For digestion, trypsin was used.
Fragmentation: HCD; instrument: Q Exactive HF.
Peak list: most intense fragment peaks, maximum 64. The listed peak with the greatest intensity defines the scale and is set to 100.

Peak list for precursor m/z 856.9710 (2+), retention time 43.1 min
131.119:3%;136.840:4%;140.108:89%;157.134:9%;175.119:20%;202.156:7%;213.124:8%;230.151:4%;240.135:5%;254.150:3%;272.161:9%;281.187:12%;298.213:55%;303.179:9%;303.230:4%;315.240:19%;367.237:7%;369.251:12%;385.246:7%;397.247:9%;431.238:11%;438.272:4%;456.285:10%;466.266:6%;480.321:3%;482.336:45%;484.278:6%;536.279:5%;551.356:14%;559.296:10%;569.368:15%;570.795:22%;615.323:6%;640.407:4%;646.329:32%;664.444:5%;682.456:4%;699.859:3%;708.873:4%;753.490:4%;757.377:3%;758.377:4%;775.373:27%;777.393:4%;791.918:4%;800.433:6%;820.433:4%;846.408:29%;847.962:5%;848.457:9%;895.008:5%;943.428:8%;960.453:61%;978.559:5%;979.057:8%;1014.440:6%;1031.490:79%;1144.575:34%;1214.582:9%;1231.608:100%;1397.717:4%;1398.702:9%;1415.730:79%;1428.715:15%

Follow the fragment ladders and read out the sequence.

Precursor (2+) at m/z 856.9710: neutral mass 1711.927 Da.

Here is the y series, read from the C-terminus and starting from water plus a proton (19.018):
y1 175.119: +156.101 = R
y2 303.179: +128.060 = Q
y3 431.238: +128.059 = Q
y4 559.296: +128.058 = Q
y5 646.329: +87.033 = S
y6 775.373: +129.044 = E
y7 846.408: +71.035 = A
y8 960.453: +114.045 = N
y9 1031.490: +71.037 = A
y10 1144.575: +113.085 = L/I
y11 1231.608: +87.033 = S
y 1415.730: +184.122 = a gap consistent with A + L/I
From the last y ion up to MH+: 297.20 = residues not identified by this step

b series (read from the N-terminus; start 1.007, a proton):
b 298.213: +297.206 = residues not identified by this step
b 482.336: +184.123 = a gap consistent with A + L/I
b 569.368: +87.032 = S
b 682.456: +113.088 = L/I
b 753.490: +71.034 = A

Reading, N- to C-terminus: <297.206><184.123>SLANAESQQQR (unresolved stretches are given as masses). Each L may be isoleucine.

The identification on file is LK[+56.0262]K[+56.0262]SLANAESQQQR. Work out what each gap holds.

Gap 297.206 -> LK[+56.0262] (297.205)
Gap 184.123 -> K[+56.0262] (184.121)
Calculated mass 1711.922 Da; observed 1711.927 Da.

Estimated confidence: probable
Assignments: 175.119 is y1 | 303.179 is y2 | 431.238 is y3 | 559.296 is y4 | 646.329 is y5 | 775.373 is y6 | 846.408 is y7 | 960.453 is y8 | 1031.490 is y9 | 1144.575 is y10 | 1231.608 is y11 | 1415.730 is y12 | 800.433 is y13(2+) | 298.213 is b2 | 482.336 is b3 | 569.368 is b4 | 682.456 is b5 | 753.490 is b6 | 943.428 is y8-17 | 1214.582 is y11-17 | 1397.717 is y12-18 | 1398.702 is y12-17 | 699.859 is y12-17(2+) | 791.918 is y13-17(2+) | 281.187 is b2-17 | 551.356 is b4-18 | 664.444 is b5-18 | 847.962 is p-18(2+) | 848.457 is p-17(2+) | 254.150 is K[+56.0262]S-18 internal | 272.161 is K[+56.0262]S internal | 367.237 is K[+56.0262]SL-18 internal | 369.251 is K[+56.0262]K[+56.0262] internal | 385.246 is K[+56.0262]SL internal | 438.272 is K[+56.0262]K[+56.0262]S-18 internal | 456.285 is K[+56.0262]K[+56.0262]S internal